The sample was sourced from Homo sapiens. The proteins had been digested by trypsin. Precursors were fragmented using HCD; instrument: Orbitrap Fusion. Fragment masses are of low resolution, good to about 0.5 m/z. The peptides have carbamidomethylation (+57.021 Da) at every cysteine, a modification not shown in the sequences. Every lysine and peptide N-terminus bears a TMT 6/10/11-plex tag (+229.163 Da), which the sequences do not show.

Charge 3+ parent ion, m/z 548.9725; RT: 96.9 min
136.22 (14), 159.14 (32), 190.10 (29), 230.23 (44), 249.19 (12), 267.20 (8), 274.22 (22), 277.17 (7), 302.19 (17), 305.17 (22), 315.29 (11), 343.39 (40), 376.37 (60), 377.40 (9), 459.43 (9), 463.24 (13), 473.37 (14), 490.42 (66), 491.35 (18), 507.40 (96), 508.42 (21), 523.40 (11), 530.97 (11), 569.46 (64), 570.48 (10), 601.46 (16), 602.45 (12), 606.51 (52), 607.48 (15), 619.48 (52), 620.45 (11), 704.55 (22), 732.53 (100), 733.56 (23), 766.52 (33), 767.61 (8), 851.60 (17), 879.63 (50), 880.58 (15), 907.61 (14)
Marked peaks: 376.37 y1; 490.42 y2; 619.48 y3; 766.52 y4; 343.39 b1; 569.46 b3; 732.53 b4; 879.63 b5; 473.37 y2-NH3; 601.46 y3-H2O; 315.29 a1; 136.22 imm Y; 377.40 y1 M+1; 491.35 y2 M+1; 570.48 b3 M+1; 620.45 y3 M+1; 733.56 b4 M+1; 767.61 y4 M+1; 880.58 b5 M+1
Peptide matches:
1. LPEYFFENK, 99%
Modifications: only the fixed ones; Precursor error: -0.5 ppm; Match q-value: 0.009; From protein: Fanconi anemia group D2 protein (FANCD2, Q9BXW9); Species: Homo sapiens